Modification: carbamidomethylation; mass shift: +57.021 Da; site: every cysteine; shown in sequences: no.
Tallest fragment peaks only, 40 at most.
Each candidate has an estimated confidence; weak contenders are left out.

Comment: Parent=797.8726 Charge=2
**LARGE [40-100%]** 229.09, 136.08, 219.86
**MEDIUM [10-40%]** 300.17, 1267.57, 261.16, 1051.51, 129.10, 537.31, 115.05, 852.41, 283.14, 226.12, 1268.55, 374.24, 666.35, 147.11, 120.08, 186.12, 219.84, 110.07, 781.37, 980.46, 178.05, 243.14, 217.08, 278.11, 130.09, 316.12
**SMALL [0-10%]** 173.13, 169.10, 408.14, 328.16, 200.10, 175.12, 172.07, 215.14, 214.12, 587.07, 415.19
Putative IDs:
- GGNVSEAQADEYLNK (secure, 99%)
Modifications: none; Formula: C66H103N19O27; Calculated monoisotopic mass: 1593.7271 Da; Cleavages seen: 13 of 14; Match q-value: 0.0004; Source protein: Merozoite surface protein P41 (PF41, Q8I1Y0); Position in protein: 147-161; Protein's organism: Plasmodium falciparum; Neutral mass: 1593.731 Da
Fragment annotation: 115.05 b2, 129.10 y1-H2O, 130.09 y1-NH3, 136.08 imm. Y, 147.11 y1, 172.07 internal-GN, 186.12 internal-NV-CO, 200.10 internal-AQ, 214.12 internal-NV, 217.08 internal-SE, 229.09 b3, 261.16 y2, 300.17 a4, 328.16 b4, 374.24 y3, 408.14 internal-DEY, 415.19 b5, 537.31 y4, 666.35 y5, 781.37 y6, 852.41 y7, 980.46 y8, 1051.51 y9, 1267.57 y11

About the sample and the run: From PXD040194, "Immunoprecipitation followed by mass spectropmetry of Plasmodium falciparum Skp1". Sample source (organism): Plasmodium falciparum 3D7. Saponin-isolated asexual parasites lysed in NP-40 buffer; GFP-Trap immunoprecipitation; SDS elution, short-stacked SDS-PAGE band, in-gel trypsin digestion; LC-MS/MS on Q Exactive HF with HCD fragmentation; Proteome Discoverer/Sequest HT results. Proteins were digested with trypsin. Instrument: Q Exactive HF (fragmentation by HCD).